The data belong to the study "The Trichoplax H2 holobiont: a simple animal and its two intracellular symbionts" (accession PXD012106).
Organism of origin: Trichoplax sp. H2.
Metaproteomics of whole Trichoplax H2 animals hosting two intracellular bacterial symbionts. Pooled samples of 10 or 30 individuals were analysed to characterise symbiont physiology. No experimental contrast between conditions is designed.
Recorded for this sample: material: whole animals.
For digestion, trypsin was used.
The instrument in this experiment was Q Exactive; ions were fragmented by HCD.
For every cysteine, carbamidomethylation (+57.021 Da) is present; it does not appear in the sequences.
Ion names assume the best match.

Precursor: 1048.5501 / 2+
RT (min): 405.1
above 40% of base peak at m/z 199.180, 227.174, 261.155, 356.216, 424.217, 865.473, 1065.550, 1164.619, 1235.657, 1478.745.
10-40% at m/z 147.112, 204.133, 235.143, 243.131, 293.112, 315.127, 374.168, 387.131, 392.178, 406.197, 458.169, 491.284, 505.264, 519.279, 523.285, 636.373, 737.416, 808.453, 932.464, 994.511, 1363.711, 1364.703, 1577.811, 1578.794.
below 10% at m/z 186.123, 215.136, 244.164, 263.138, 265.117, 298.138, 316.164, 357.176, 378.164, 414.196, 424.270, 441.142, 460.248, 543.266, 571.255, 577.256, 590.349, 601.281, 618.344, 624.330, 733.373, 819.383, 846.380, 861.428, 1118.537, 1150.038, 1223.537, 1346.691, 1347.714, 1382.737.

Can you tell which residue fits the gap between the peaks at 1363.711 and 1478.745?
Gap: 115.034 | Match: aspartate (D) | Residue mass: 115.027

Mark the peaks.
147.11 → y1
204.13 → y2
261.16 → y3
424.22 → y4
523.29 → y5
636.37 → y6
737.42 → y7
808.45 → y8
865.47 → y9
994.51 → y10
1065.55 → y11
1164.62 → y12
1235.66 → y13
1363.71 → y14
1478.75 → y15
1577.81 → y16
227.17 → b2
356.22 → b3
519.28 → b4
618.34 → b5
733.37 → b6
861.43 → b7
932.46 → b8
186.12 → y2-H2O
1346.69 → y14-NH3
199.18 → a2
491.28 → a4
590.35 → a5
215.14 → int. TL
235.14 → int. YV-CO
243.13 → int. LE
263.14 → int. YV
265.12 → int. EY-CO
293.11 → int. EY
315.13 → int. DQA
357.18 → int. VAEG
374.17 → int. EYV-H2O
378.16 → int. YVD
392.18 → int. EYV
406.20 → int. LEY
414.20 → int. VDQA
505.26 → int. LEYV
1364.70 → y14 13C

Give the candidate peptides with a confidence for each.
LLEYVDQAVAEGATLVYGGK
Estimated probability: 99%

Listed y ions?
y1, y2, y3, y4, y5, y6, y7, y8, y9, y10, y11, y12, y13, y14, y15 and y16.

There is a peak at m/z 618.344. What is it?
The peak at m/z 618.344 is the ion b5, which here means the first 5 residues (LLEYV), charge 1+.

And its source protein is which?
10-formyltetrahydrofolate dehydrogenase (TRIADDRAFT_37496, B3RUH8, Trichoplax adhaerens), residues 776 to 795.

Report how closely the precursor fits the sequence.
Taking 1048.5491 as the calculated m/z, the error equals +0.9 ppm.